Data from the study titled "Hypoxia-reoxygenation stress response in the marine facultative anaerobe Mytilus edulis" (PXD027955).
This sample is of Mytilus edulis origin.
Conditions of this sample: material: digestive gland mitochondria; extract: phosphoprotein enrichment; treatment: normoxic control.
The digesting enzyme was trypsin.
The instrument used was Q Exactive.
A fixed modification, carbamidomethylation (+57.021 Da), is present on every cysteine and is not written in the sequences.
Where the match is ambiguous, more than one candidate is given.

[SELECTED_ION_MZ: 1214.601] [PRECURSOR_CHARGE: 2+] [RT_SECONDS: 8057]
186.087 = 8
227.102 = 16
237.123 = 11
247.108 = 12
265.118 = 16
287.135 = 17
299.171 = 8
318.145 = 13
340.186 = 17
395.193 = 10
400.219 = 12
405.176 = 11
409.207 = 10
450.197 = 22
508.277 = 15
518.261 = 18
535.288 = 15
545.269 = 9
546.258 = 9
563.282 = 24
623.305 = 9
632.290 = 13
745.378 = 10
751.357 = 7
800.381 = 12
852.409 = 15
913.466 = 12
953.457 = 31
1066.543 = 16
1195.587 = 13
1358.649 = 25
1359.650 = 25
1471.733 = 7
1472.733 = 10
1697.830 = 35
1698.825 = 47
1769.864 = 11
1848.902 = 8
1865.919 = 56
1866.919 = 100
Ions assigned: 409.207 is y3 +FDK | 508.277 is y4 +V | 623.305 is y5 +D | 751.357 is y6 +Q | 852.409 is y7 +T | 953.457 is y8 +T | 1066.543 is y9 +I | 1195.587 is y10 +E | 1358.649 is y11 +Y | 1471.733 is y12 +I | 1697.830 is y14 +PE | 1865.919 is y16 +PA | 265.118 is b2 +YT | 450.197 is b4 +AN | 563.282 is b5 +L | 1848.902 is y16-NH3 | 247.108 is b2-H2O | 318.145 is b3-H2O | 545.269 is b5-H2O | 546.258 is b5-NH3 | 237.123 is a2 | 535.288 is a5 | 186.087 is int. AN | 227.102 is int. PE | 287.135 is int. TAN | 299.171 is int. ANL | 340.186 is int. PEI | 395.193 is int. PAPE | 400.219 is int. TANL | 632.290 is int. PEIYE | 745.378 is int. PEIYEI | 1359.650 is y11 13C | 1472.733 is y12 13C | 1698.825 is y14 13C | 1866.919 is y16 13C
Best candidate: YTANLPAPEIYEITTQDVFDK [very strong]
Mods: none
Chemical formula: C111H166N24O37
Theoretical neutral mass: 2427.1846 Da
Explained intensity: 91%
Bond coverage: 14 of 20
Protein: protein disulfide-isomerase (MEDL_3783, A0A8S3PWP0)
Position in protein: 126-146
Observed mass: 2427.187 Da